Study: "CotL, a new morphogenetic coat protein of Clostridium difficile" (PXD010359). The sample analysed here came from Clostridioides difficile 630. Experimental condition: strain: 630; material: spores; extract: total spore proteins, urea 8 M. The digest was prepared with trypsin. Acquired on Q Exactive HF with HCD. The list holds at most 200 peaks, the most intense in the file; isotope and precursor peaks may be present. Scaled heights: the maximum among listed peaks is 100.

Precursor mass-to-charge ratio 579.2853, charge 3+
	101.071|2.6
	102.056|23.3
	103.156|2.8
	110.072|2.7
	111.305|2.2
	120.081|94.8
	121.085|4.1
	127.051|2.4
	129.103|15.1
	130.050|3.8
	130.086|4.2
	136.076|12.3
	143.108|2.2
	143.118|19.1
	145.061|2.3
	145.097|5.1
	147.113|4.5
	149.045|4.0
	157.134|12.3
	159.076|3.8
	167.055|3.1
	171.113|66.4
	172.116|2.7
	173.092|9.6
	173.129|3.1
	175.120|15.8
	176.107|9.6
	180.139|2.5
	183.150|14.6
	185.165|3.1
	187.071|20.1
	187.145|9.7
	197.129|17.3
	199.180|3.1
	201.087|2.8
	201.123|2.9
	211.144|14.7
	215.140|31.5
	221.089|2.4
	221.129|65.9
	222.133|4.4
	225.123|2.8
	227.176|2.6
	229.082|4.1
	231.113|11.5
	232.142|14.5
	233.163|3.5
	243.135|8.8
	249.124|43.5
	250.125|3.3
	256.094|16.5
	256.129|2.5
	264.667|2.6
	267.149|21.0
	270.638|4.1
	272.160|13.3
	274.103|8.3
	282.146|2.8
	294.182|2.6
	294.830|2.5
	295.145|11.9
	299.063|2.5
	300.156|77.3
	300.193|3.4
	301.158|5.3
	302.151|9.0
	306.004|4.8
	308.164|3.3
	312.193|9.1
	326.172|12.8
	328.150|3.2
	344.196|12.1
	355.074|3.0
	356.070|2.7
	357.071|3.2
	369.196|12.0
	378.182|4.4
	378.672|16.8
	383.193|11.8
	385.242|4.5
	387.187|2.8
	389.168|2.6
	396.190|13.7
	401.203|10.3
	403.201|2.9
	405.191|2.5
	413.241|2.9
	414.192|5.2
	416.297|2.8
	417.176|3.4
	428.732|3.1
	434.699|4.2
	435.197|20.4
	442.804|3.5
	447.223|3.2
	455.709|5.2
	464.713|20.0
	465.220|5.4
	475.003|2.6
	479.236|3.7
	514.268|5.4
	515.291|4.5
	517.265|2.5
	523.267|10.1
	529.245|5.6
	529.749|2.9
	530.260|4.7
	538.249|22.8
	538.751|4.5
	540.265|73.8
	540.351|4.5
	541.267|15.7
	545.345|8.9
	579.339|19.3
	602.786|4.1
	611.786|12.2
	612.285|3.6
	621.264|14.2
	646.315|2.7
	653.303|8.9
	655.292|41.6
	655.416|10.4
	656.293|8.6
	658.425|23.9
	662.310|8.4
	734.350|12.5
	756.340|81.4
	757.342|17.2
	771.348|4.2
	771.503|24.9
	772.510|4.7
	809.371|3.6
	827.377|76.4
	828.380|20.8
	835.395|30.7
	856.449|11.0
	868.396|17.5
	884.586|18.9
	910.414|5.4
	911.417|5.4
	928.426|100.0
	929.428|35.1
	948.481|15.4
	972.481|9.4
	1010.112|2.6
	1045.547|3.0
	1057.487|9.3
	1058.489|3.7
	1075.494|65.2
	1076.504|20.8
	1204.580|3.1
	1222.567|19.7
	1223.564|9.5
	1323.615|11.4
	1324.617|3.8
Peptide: LGEITFFTATDGNHGR [99%]
Elemental formula: C76H114N22O25
Monoisotopic mass: 1734.8325 Da
Error: +0.9 ppm
Order taken from the database: L1-G2, G12-N13
Assignments:
102.056  imm E
110.072  imm H
120.081  imm F
121.085  imm F isotope
143.118  a2
145.097  internal-TA-CO
159.076  internal-GE-CO
171.113  b2
172.116  b2 isotope
173.092  internal-TA
175.120  y1
187.071  internal-GE
187.145  internal-IT-CO
197.129  internal-IT-H2O
215.140  internal-IT
221.129  internal-TF-CO
222.133  internal-TF-CO isotope
225.123  internal-EI-H2O
231.113  internal-TF-H2O
232.142  y2
243.135  internal-EI
249.124  internal-TF
250.125  internal-TF isotope
256.094  internal-TDG-H2O
267.149  internal-FF-CO
270.638  y5 2+
272.160  a3
274.103  internal-TDG
282.146  b3-H2O
295.145  internal-FF
300.156  b3
301.158  b3 isotope
328.150  y6 2+
369.196  y3
378.182  internal-TFF-H2O
378.672  y7 2+
389.168  internal-TATD
396.190  internal-TFF
401.203  internal-GEIT
405.191  y8-H2O 2+
413.241  b4
414.192  y8 2+
455.709  y9-H2O 2+
464.713  y9 2+
529.245  y10-H2O 2+
529.749  y10-H2O 2+ isotope
538.249  y10 2+
538.751  y10 2+ isotope
540.265  y5
541.267  y5 isotope
602.786  y11-H2O 2+
611.786  y11 2+
612.285  y11 2+ isotope
653.303  y12-H2O 2+
655.292  y6
656.293  y6 isotope
662.310  y12 2+
756.340  y7
757.342  y7 isotope
809.371  y8-H2O
827.377  y8
828.380  y8 isotope
910.414  y9-H2O
911.417  y9-H2O isotope
928.426  y9
929.428  y9 isotope
1057.487  y10-H2O
1058.489  y10-H2O isotope
1075.494  y10
1076.504  y10 isotope
1222.567  y11
1223.564  y11 isotope
1323.615  y12
1324.617  y12 isotope